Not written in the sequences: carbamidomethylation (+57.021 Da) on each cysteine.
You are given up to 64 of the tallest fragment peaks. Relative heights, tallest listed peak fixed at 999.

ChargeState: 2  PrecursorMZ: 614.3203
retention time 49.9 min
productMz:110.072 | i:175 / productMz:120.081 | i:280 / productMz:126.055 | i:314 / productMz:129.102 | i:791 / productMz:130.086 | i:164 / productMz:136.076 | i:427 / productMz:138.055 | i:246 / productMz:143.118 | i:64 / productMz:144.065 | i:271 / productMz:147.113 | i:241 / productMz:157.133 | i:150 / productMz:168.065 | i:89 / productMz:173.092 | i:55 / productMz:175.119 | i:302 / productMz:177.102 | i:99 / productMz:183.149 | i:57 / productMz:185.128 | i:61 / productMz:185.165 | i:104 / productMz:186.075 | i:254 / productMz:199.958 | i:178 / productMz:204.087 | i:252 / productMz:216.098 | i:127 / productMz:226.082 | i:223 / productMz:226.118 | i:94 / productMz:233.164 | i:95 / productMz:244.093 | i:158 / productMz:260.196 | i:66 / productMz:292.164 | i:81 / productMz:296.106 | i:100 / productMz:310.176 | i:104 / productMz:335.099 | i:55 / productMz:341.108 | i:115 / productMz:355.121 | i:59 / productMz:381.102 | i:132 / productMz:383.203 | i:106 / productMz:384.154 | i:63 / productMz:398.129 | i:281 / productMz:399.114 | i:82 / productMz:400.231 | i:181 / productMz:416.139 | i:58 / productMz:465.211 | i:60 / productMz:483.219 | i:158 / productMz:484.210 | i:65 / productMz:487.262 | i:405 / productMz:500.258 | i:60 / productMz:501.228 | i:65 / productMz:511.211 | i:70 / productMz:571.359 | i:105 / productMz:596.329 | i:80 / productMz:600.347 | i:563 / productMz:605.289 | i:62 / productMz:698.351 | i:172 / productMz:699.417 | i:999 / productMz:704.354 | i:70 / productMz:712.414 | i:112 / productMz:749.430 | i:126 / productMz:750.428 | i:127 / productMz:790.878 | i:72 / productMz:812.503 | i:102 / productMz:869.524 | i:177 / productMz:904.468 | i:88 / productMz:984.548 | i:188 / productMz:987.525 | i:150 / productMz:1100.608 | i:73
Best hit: ENDGIVLSPQR (confidence 0.99)
Modified residues: none
Monoisotopic mass: 1226.6255 Da
Precursor mass error: +0.4 ppm
Explained intensity: 39%
Backbone bonds with an ion: 8 of 10
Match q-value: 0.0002
From protein: GDP-Man:Man(3)GlcNAc(2)-PP-Dol alpha-1,2-mannosyltransferase (GEV33_013548, A0A8J6L7W3)
Position in protein: 1162-1172
Species: Tenebrio molitor
Residues whose order the peaks leave open: E1-N2, P9-Q10
Explained peaks:
mz,ion
699.417,y_6
600.347,y_5
487.262,y_4
175.119,y_1
398.129,b_4-18
226.082,b_2-18
984.548,y_9
400.231,y_3
869.524,y_8
244.093,b_2
216.098,a_2
341.108,b_3-18
383.203,y_3-17
812.503,y_7
399.114,b_4-17
292.164,y_5-17^2
511.211,b_5-18
416.139,b_4

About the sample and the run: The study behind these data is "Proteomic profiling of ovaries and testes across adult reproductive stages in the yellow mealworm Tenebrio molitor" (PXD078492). The specimen is from Tenebrio molitor. The protease here was trypsin. Instrument: Q Exactive HF, HCD.